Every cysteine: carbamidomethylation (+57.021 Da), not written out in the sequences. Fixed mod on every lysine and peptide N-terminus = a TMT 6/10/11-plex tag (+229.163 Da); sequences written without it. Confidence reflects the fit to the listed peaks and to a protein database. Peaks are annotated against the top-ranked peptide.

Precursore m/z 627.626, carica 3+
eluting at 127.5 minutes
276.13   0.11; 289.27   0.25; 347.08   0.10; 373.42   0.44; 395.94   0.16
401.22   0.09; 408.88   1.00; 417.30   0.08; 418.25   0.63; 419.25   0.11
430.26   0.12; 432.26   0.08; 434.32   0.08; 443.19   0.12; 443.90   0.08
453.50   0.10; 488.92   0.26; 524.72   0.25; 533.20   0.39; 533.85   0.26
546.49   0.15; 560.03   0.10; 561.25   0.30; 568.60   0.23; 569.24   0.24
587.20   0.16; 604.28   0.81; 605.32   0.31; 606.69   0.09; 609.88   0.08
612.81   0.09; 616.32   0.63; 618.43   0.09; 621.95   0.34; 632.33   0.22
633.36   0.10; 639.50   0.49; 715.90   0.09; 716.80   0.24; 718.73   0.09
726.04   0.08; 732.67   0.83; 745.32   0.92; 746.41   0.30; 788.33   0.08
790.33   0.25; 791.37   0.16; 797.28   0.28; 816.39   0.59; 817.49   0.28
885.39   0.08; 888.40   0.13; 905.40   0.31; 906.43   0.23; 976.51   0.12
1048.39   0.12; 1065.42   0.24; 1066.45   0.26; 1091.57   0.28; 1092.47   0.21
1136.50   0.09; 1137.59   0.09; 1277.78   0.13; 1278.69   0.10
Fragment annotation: [(289.27, "y2 +NR"), (418.25, "y3 +E"), (604.28, "y4 +W"), (790.33, "y5 +W"), (395.94, "y5++"), (905.40, "y6 +D"), (453.50, "y6++"), (1065.42, "y7 +C"), (1136.50, "y8 +A"), (568.60, "y8++"), (726.04, "y11++ +MAL"), (430.26, "b2 +AE"), (561.25, "b3 +M"), (632.33, "b4 +A"), (745.32, "b5 +L"), (373.42, "b5++"), (816.39, "b6 +A"), (408.88, "b6++"), (976.51, "b7 +C"), (488.92, "b7++"), (1091.57, "b8 +D"), (546.49, "b8++"), (1277.78, "b9 +W"), (639.50, "b9++"), (732.67, "b10++ +W"), (797.28, "b11++ +E"), (401.22, "y3-NH3"), (587.20, "y4-NH3"), (533.20, "y7++ or a3"), (621.95, "precursor-H2O+++"), (419.25, "y3 iso1"), (605.32, "y4 iso1"), (633.36, "b4 iso1"), (746.41, "b5 iso1"), (791.37, "y5 iso1"), (817.49, "b6 iso1"), (1092.47, "b8 iso1"), (1278.69, "b9 iso1")]
Proposed peptide: AEMALACDWWENR - 0.99
Theoretical neutral mass: 1879.8548 Da
Protein match: Carboxylesterase family protein (PAPYR_9605, A0ABQ8U7Z7)
Protein's organism: Paratrimastix pyriformis

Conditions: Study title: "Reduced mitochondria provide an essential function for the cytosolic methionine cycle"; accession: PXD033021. Organism: Paratrimastix pyriformis. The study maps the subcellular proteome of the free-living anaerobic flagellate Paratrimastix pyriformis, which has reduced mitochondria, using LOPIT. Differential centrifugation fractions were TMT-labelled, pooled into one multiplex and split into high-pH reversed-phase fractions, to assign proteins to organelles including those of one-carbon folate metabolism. Experimental condition: material: cells; tmt channels: differential centrifugation subcellular fractions (LOPIT). Cleaved with trypsin. Run on Orbitrap Fusion, fragmented with CID. Fragment m/z values are accurate only to about 0.5.